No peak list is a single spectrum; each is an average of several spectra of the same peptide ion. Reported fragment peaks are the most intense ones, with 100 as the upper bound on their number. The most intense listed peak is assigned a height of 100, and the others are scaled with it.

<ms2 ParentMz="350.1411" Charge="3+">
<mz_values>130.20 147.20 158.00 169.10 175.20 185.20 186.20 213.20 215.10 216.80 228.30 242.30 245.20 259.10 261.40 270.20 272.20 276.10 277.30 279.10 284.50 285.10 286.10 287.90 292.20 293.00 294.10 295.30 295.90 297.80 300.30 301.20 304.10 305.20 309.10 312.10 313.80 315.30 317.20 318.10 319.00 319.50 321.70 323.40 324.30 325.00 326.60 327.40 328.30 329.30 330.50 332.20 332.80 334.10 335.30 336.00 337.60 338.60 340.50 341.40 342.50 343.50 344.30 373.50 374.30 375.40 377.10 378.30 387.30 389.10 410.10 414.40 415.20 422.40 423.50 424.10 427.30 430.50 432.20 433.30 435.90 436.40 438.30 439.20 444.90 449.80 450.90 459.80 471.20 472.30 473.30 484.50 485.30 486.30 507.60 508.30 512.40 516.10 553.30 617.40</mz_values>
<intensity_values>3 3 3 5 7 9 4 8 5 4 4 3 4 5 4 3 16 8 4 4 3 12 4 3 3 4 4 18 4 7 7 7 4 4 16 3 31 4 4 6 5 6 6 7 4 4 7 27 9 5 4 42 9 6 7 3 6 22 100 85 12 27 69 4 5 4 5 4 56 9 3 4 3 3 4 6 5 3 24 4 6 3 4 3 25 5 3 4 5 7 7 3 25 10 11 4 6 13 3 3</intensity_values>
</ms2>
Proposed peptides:
#1 C[+57.0215]DFGHC[+57.0215]PR	confident, 99%
Modifications: carbamidomethylation on C1 and carbamidomethylation on C6
Calculated mass: 1047.4015 Da
Protein: Casein kinase II subunit beta (ckb1, P40232)
Residues: 108-115
Species: Schizosaccharomyces pombe
Matched peaks: 175.20 [y1]; 272.20 [y2]; 285.10 [y4^2]; 309.10 [b5^2]; 313.80 [y5^2]; 344.30 [parent-18^3]; 387.30 [y6^2]; 389.10 [b6^2]; 432.20 [y3]; 433.30 [y3 13C]; 444.90 [y7^2]

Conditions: The sample analysed here came from Schizosaccharomyces pombe. The experiment used CID for fragmentation. Fragment masses are of low resolution, good to about 0.5 m/z.